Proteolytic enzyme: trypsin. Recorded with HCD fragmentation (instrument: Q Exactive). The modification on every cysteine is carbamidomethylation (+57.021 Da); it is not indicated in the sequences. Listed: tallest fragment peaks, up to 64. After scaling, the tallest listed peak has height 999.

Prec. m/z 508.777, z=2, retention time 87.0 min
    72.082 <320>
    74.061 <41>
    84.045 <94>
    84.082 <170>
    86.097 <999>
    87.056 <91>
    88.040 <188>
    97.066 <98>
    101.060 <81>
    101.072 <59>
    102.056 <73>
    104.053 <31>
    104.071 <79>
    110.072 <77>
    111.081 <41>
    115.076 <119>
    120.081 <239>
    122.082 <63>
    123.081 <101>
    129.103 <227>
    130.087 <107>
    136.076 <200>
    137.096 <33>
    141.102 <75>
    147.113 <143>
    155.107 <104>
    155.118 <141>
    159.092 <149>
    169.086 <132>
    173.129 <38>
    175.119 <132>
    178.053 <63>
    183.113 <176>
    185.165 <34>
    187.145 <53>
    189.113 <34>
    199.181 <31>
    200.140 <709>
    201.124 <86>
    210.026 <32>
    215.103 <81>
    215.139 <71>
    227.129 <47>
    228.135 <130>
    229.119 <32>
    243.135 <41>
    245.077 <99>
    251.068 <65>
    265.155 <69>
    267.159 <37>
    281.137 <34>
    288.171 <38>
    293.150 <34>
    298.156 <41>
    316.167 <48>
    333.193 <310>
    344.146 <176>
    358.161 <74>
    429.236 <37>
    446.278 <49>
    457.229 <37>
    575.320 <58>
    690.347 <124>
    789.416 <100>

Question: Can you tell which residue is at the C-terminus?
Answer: Lysine, K.

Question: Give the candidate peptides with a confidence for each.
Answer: {"NLVDEIWK": "99%"}

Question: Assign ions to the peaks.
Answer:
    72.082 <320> V immonium
    74.061 <41> ?
    84.045 <94> E-H2O immonium
    84.082 <170> K-NH3 immonium
    86.097 <999> L/I immonium
    87.056 <91> a1
    88.040 <188> D immonium
    97.066 <98> ?
    101.060 <81> ?
    101.072 <59> ?
    102.056 <73> E immonium
    104.053 <31> ?
    104.071 <79> ?
    110.072 <77> ?
    111.081 <41> ?
    115.076 <119> ?
    120.081 <239> ?
    122.082 <63> ?
    123.081 <101> ?
    129.103 <227> y1-H2O
    130.087 <107> y1-NH3
    136.076 <200> ?
    137.096 <33> ?
    141.102 <75> ?
    147.113 <143> y1
    155.107 <104> ?
    155.118 <141> ?
    159.092 <149> W immonium
    169.086 <132> ?
    173.129 <38> ?
    175.119 <132> ?
    178.053 <63> ?
    183.113 <176> ?
    185.165 <34> ?
    187.145 <53> ?
    189.113 <34> ?
    199.181 <31> ?
    200.140 <709> a2
    201.124 <86> ?
    210.026 <32> ?
    215.103 <81> int. VD
    215.139 <71> int. EI-CO
    227.129 <47> ?
    228.135 <130> b2
    229.119 <32> ?
    243.135 <41> int. EI
    245.077 <99> int. DE
    251.068 <65> ?
    265.155 <69> ?
    267.159 <37> ?
    281.137 <34> ?
    288.171 <38> ?
    293.150 <34> ?
    298.156 <41> ?
    316.167 <48> y2-NH3
    333.193 <310> y2
    344.146 <176> int. VDE
    358.161 <74> int. DEI
    429.236 <37> ?
    446.278 <49> y3
    457.229 <37> int. LVDE
    575.320 <58> y4
    690.347 <124> y5
    789.416 <100> y6

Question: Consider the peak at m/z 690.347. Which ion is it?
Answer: For m/z 690.347, the assignment is y5: the last 5 residues (DEIWK), charge 1+.